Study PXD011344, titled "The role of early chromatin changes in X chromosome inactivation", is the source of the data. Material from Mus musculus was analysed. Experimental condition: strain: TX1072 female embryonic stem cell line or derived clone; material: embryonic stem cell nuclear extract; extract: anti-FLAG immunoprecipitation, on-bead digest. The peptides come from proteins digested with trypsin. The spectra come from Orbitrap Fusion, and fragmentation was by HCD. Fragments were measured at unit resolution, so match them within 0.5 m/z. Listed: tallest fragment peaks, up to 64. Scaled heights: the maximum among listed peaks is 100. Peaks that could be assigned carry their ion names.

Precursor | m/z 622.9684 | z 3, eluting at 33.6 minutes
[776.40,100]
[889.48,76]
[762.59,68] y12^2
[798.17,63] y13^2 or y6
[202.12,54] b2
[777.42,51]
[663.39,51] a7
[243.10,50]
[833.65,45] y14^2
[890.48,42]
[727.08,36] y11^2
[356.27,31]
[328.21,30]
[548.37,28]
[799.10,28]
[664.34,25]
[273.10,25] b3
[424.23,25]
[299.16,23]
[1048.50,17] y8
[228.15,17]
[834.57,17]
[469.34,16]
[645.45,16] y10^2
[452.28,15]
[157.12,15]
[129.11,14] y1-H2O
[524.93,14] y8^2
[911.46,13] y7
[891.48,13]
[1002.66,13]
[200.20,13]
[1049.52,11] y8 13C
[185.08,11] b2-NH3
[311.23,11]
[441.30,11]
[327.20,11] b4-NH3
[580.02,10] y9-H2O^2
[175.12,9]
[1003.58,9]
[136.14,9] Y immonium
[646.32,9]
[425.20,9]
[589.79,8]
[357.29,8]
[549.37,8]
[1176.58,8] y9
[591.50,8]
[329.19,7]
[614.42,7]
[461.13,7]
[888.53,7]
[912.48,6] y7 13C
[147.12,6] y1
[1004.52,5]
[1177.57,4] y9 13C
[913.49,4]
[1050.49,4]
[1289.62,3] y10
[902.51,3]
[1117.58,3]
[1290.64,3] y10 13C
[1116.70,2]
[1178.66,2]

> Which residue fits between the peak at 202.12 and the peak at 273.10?
Subtraction gives 70.98, which matches the residue mass of alanine (A) (71.04).

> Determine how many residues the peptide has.
Peptide length = 16 residues.

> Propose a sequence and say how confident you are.
SNAAAYLQHLCYRNDK
Confidence: 0.99

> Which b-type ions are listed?
b2 and b3.

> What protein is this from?
Catenin delta-1 (Ctnnd1, P30999), residues 384 to 399 (shared; other genes: 2).

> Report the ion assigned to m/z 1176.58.
m/z 1176.58 is due to y9, that is, the last 9 residues (QHLCYRNDK), charge 1+.